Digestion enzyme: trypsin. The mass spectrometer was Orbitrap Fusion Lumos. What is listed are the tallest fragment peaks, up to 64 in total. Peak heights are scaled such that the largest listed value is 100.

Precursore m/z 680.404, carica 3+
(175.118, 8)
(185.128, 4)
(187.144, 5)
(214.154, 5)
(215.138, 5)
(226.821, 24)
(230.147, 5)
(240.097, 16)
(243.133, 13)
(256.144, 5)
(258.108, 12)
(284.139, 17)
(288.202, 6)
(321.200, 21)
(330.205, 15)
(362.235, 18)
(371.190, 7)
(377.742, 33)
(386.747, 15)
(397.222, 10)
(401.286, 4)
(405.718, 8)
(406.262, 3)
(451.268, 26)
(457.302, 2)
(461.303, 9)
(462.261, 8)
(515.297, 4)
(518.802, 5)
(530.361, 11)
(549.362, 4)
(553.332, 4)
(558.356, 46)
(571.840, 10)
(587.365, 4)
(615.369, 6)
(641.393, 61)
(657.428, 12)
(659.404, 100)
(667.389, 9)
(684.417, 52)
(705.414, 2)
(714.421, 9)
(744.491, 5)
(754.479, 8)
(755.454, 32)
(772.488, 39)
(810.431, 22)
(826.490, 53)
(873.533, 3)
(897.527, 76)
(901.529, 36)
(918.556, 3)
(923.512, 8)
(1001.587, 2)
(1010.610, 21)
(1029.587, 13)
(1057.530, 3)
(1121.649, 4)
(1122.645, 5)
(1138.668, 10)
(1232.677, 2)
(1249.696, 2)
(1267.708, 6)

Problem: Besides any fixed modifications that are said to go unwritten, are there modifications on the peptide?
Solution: Yes, it is modified: a TMTpro tag on the N-terminus.

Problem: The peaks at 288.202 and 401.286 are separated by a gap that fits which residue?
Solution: The gap equals 113.084 and corresponds to leucine or isoleucine (L/I), which has a residue mass of 113.084.

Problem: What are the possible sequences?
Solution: [TMTpro]-GPVTLEQLAAAPWILR
Assignment confidence: 0.99

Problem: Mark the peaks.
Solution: 175.118 (y1+ +R), 288.202 (y2+ +L), 401.286 (y3+ +I), 587.365 (y4+ +W), 684.417 (y5+ +P), 755.454 (y6+ +A), 826.490 (y7+ +A), 897.527 (y8+ +A), 1010.610 (y9+ +L), 1138.668 (y10+ +Q), 1267.708 (y11+ +E), 362.235 (b1+ +[TMTpro]-G), 558.356 (b3+ +PV), 659.404 (b4+ +T), 772.488 (b5+ +L), 901.529 (b6+ +E), 1029.587 (b7+ +Q), 667.389 (y5-NH3+), 1121.649 (y10-NH3+), 1249.696 (y11-H2O+), 641.393 (b4-H2O+), 754.479 (b5-H2O+), 530.361 (a3+), 744.491 (a5+), 873.533 (a6+), 1001.587 (a7+), 185.128 (int LA), 187.144 (int TL-CO), 215.138 (int TL), 240.097 (int EQ-H2O), 243.133 (int LE), 256.144 (int PW-CO), 258.108 (int EQ), 284.139 (int PW), 371.190 (int LEQ), 397.222 (int PWI), 1122.645 (y10-NH3+ iso1)

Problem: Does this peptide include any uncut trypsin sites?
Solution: None.